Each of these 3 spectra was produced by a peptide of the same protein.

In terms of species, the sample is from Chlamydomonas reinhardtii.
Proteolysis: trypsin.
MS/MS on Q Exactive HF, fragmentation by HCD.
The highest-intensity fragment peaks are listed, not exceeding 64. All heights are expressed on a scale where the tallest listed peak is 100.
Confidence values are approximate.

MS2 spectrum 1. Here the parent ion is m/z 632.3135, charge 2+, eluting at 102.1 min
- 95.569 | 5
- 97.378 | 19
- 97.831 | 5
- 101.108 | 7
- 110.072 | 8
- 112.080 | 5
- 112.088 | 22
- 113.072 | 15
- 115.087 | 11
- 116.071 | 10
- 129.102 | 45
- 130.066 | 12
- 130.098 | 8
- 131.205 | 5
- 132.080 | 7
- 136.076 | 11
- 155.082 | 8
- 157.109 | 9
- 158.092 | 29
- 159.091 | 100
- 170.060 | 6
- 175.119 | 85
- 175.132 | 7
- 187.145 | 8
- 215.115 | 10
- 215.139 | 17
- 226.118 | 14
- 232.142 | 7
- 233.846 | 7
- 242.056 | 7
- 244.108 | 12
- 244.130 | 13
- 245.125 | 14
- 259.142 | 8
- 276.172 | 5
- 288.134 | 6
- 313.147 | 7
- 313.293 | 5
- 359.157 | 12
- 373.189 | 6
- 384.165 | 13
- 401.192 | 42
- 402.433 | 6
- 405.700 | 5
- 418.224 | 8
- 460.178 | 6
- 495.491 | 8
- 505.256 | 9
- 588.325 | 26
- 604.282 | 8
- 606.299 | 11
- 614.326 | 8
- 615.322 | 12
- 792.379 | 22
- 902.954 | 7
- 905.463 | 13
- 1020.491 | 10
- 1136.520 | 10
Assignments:
175.12,y1 +R
505.26,y4 +GWS
606.30,y5 +T
792.38,y6 +W
905.46,y7 +I
1020.49,y8 +D
244.13,b2 +KD
359.16,b3 +D
157.11,y1-18
158.09,y1-17
245.13,y2-17
226.12,b2-18
101.11,a1
244.11,internal GW
288.13,internal WT
112.09,imm R-17
159.09,imm W
Best candidate: KDDIWTGWSR
Probability correct: 0.99

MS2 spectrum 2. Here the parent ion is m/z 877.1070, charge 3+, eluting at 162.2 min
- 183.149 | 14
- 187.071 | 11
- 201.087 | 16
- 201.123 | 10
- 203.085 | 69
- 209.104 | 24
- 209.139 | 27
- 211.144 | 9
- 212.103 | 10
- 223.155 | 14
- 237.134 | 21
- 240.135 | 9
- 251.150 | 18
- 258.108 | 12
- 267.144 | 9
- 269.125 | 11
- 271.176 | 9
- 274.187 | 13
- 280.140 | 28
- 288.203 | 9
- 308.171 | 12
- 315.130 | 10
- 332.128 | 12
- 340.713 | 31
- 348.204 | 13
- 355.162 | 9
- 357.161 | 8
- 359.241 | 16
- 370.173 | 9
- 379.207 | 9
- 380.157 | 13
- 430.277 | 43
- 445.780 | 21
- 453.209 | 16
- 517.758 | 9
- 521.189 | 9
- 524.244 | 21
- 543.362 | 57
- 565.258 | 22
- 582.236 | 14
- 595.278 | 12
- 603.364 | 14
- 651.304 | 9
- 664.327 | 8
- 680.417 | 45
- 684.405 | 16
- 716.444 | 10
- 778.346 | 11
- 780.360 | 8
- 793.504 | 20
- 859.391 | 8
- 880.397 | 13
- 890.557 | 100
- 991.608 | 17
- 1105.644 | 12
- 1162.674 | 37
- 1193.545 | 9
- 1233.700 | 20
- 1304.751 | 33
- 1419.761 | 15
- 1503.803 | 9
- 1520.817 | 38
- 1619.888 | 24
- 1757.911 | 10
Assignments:
288.20,y2 +LR
359.24,y3 +A
430.28,y4 +A
543.36,y5 +L
680.42,y6 +H
340.71,y6^2
793.50,y7 +L
890.56,y8 +P
445.78,y8^2
991.61,y9 +T
1105.64,y10 +N
1162.67,y11 +G
1233.70,y12 +A
1304.75,y13 +A
1419.76,y14 +D
1520.82,y15 +T
1619.89,y16 +V
203.09,b2 +MA
332.13,b3 +E
271.18,y2-17
1503.80,y15-17
582.24,b7-18
183.15,internal PL-28
187.07,internal EG
201.09,internal AE
201.12,internal VT
209.10,internal AH
209.14,internal HV-28
211.14,internal PL
212.10,internal GGP
223.16,internal LH-28
237.13,internal HV
251.15,internal LH
258.11,internal AEG
269.13,internal GGPG
280.14,internal AAH
308.17,internal AHV
315.13,internal AEGG
348.20,internal PLH
357.16,internal PGMA
370.17,internal GNTP
379.21,internal AAHV
453.21,internal HVTD
565.26,internal PGMAAH
603.36,internal PLHLAA
Best candidate: MAEGGPGMAAHVTDAAGNTPLHLAALR
Probability correct: 0.99

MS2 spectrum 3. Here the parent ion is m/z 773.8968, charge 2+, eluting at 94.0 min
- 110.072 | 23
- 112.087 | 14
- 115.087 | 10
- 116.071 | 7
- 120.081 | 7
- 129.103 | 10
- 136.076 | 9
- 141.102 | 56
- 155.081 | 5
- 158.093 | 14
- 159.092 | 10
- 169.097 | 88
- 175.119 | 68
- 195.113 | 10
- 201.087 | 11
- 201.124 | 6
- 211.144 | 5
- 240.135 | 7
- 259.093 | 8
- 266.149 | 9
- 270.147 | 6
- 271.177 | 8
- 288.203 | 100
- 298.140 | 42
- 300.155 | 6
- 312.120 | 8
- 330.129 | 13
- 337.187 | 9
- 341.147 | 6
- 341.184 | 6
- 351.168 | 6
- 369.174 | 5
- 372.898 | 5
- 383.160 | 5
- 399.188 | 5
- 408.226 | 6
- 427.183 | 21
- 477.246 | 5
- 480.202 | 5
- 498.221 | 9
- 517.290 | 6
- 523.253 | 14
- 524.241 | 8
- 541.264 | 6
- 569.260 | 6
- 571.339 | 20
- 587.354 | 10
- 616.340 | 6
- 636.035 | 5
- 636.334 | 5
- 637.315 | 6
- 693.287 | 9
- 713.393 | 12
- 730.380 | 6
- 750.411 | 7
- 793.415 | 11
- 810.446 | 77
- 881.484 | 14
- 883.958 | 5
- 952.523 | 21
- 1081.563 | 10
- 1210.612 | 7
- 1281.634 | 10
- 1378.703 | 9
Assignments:
175.12,y1 +R
288.20,y2 +L
616.34,y6
713.39,y7 +P
810.45,y8 +P
881.48,y9 +A
952.52,y10 +A
1081.56,y11 +E
1210.61,y12 +E
1281.63,y13 +A
1378.70,y14 +P
169.10,b2 +PA
266.15,b3 +P
337.19,b4 +A
158.09,y1-17
271.18,y2-17
793.42,y8-17
141.10,a2
195.11,internal PP
201.09,internal AE
240.14,internal APA
259.09,internal EE
298.14,internal PAE
300.16,internal ADL
312.12,internal AEE-18
330.13,internal AEE
369.17,internal APAE
408.23,internal PPAAA
427.18,internal PAEE
498.22,internal PAEEA
523.25,internal PPAAAD
569.26,internal PAEEAA
112.09,imm R-17
Best candidate: PAPAEEAAPPAAADLR
Probability correct: 0.99

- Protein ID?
  Flagellar associated protein (CHLRE_14g614850v5, A0A2K3CXH6).